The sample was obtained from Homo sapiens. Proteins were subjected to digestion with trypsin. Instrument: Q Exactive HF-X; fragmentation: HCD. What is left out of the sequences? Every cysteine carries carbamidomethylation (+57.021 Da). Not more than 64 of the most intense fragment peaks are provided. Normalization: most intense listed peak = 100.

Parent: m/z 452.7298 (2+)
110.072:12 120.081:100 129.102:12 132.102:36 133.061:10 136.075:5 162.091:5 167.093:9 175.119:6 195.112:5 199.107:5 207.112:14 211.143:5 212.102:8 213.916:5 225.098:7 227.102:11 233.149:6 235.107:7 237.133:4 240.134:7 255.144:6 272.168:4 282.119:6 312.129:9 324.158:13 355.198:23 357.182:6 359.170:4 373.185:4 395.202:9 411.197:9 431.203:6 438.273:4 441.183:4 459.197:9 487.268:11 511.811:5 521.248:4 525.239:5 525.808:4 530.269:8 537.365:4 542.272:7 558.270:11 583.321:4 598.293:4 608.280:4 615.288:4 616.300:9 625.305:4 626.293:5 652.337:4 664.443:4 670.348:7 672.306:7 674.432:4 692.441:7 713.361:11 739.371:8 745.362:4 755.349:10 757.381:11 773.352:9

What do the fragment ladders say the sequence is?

Precursor (2+) at m/z 452.7298: neutral mass 903.445 Da.

y fragments, read from the C-terminus, starting with one water and one proton (19.018):
y1 132.102: +113.084 = L/I
y2 233.149: +101.047 = T
y? 583.321: +350.172 = a gap (residues unknown)
y? 670.348: +87.027 = S
y? 757.381: +87.033 = S
MH+ - last y ion: 147.07 = F

b ladder (N-terminus first), start = proton (1.007):
b2 235.107: +234.100 = perhaps A + Y, or F + S, or H + P (order unknown)
b4 459.197: +224.090 = perhaps H + S (order unknown)
b5 558.270: +99.073 = V
b6 615.288: +57.018 = G
b7 672.306: +57.018 = G
b8 773.352: +101.046 = T
Between the last b ion and the whole peptide (MH+ - H2O): 113.09 = L/I

Joining the ladders at b 459.197 and y 583.321: 137.06 = H

The spectrum matches FSSHVGGTL, whose calculated mass is 903.445 Da. Caveat: nothing in these steps tells L from I.

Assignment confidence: 0.99
Peak assignments: 132.102 (y1), 233.149 (y2), 583.321 (y6), 670.348 (y7), 757.381 (y8), 235.107 (b2), 459.197 (b4), 558.270 (b5), 615.288 (b6), 672.306 (b7), 773.352 (b8), 652.337 (y7-H2O), 739.371 (y8-H2O), 441.183 (b4-H2O), 755.349 (b8-H2O), 207.112 (a2), 431.203 (a4), 530.269 (a5), 745.362 (a8), 225.098 (internal SH), 237.133 (internal HV), 312.129 (internal SSH), 411.197 (internal SSHV), 110.072 (Imm-H), 120.081 (Imm-F)